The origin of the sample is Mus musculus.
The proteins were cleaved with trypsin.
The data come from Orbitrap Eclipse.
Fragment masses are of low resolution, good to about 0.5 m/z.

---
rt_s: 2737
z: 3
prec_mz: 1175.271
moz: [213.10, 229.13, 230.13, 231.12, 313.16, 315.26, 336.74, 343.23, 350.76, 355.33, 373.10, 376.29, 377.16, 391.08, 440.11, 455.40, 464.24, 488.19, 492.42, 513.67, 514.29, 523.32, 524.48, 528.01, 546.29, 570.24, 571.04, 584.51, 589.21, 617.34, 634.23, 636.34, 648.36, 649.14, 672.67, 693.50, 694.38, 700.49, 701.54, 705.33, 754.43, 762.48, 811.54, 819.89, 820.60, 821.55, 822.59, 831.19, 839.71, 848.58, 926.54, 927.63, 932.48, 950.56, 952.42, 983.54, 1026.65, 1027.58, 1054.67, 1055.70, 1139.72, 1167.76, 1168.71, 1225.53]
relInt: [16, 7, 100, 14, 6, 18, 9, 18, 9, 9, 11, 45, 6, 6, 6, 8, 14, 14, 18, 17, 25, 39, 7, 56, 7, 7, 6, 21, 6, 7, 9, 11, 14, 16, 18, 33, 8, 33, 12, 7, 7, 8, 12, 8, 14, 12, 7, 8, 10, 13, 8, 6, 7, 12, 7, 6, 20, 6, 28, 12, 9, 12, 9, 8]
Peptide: (+229.16)-IK(+229.16)PEGAIQNNDGLYDPDC(+57.02)DEQGLFK(+229.16)
Estimated probability: 99%
Chemical formula: C146[13C]12H246N35[15N]3O50S | Share of listed intensity explained: 58% | Protein match: Epithelial cell adhesion molecule (Epcam, Q99JW5) | Location: 82-106 | Order not shown by the fragments: P3-E4, L13-D17, C18-D19
Fragment ions: a1 at 315.26, b1 at 343.23, b2^2+ at 350.76, y1 at 376.29, y1 isotope at 377.16, b5^2+ at 492.42, y2 at 523.32, y2 isotope at 524.48, b6^2+ at 528.01, b7^2+ at 584.51, y3 at 636.34, b8^2+ at 648.36, y4 at 693.50, y4 isotope at 694.38, b2 at 700.49, b2 isotope at 701.54, b10^2+ at 762.48, b11^2+ at 819.89, y5 at 821.55, y5 isotope at 822.59, b12-H2O^2+ at 839.71, b12^2+ at 848.58, b4 at 926.54, b4 isotope at 927.63, y6-H2O at 932.48, y6 at 950.56, b5 at 983.54, a6 at 1026.65, b6 at 1054.67, b6 isotope at 1055.70, a7 at 1139.72, b7 at 1167.76, b7 isotope at 1168.71, y8 at 1225.53